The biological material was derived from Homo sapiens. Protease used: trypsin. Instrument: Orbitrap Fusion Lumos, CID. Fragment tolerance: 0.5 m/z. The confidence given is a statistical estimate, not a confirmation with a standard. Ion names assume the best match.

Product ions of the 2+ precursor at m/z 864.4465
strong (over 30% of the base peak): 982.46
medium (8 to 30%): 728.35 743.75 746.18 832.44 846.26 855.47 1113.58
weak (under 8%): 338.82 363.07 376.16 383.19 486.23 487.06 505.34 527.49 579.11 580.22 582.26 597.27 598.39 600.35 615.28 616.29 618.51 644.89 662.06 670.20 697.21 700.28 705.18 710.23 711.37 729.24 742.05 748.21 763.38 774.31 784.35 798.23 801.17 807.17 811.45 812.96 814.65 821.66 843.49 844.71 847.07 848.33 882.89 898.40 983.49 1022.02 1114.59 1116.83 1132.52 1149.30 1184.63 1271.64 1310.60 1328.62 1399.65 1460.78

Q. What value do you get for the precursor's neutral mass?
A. M = (m/z − 1.00728) × 2 = 1726.878 Da.

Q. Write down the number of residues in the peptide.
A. Residues: 15.

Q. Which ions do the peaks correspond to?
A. 376.16 is y1; 784.35 is y5; 982.46 is y7; 1113.58 is y8; 1184.63 is y9; 1271.64 is y10; 1328.62 is y11; 1399.65 is y12; 743.75 is y13^2+; 615.28 is b7; 746.18 is b8; 843.49 is b9; 505.34 is y2-18; 1310.60 is y11-18; 383.19 is b4-17; 597.27 is b7-18; 728.35 is b8-18; 855.47 is precursor-18^2+; 616.29 is b7 isotope; 983.49 is y7 isotope; 1114.59 is y8 isotope

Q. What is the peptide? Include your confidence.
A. LQSAGSAMPTSSSFK(tmt) [0.99]

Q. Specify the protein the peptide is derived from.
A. Centrosomal protein of 170 kDa (CEP170, Q5SW79), residues 1268 to 1282.

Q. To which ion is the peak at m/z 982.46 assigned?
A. m/z: 982.46 | Ion: y7 | Description: the last 7 residues (PTSSSFK), charge 1+